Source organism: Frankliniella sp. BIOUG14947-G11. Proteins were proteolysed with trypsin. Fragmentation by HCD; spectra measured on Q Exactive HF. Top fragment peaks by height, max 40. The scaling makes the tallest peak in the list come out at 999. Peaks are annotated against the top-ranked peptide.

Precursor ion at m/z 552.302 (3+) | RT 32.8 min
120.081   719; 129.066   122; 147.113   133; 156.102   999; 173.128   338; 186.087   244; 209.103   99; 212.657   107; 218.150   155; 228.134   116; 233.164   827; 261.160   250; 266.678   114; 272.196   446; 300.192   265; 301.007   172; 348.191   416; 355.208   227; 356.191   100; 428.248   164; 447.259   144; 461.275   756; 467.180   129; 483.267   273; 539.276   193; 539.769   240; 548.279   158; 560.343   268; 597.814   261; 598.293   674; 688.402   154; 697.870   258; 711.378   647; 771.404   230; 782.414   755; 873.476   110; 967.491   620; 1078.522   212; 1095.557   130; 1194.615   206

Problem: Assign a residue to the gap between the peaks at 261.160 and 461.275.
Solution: Observed 200.115, residue mass 200.116, matched to lysine (K) with lactylation.

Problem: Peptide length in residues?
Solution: It has 14 residues.

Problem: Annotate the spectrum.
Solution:
y(1) 147.113
y(2) 218.150
y(3) 355.208
y(4) 483.267
y(5) 598.293
y(6) 711.378
y(6)^2 356.191
y(7) 782.414
y(9) 967.491
y(10) 1095.557
y(10)^2 548.279
y(11) 1194.615
y(11)^2 597.814
y(12)^2 697.870
y(13)^2 771.404
b(2) 261.160
b(3) 461.275
b(4) 560.343
b(5) 688.402
b(7) 873.476
y(10)-NH3 1078.522
y(10)-H2O^2 539.276
y(10)-NH3^2 539.769
a(2) 233.164
internal-QG 186.087
internal-HA 209.103
internal-VQ 228.134
internal-K[+72.0211]V-CO 272.196
internal-K[+72.0211]V 300.192
internal-FK[+72.0211] 348.191
internal-K[+72.0211]VQ 428.248
internal-FK[+72.0211]V 447.259
imm(F) 120.081

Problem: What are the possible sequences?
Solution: IFK[+72.0211]VQGQALDQHAK, 90%

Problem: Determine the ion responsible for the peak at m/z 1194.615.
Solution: The ion observed at m/z 1194.615 is y(11). It represents the last 11 residues (VQGQALDQHAK), charge 1+.

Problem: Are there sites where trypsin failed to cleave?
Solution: Zero missed sites.

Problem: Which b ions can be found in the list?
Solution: b2, b3, b4, b5 and b7.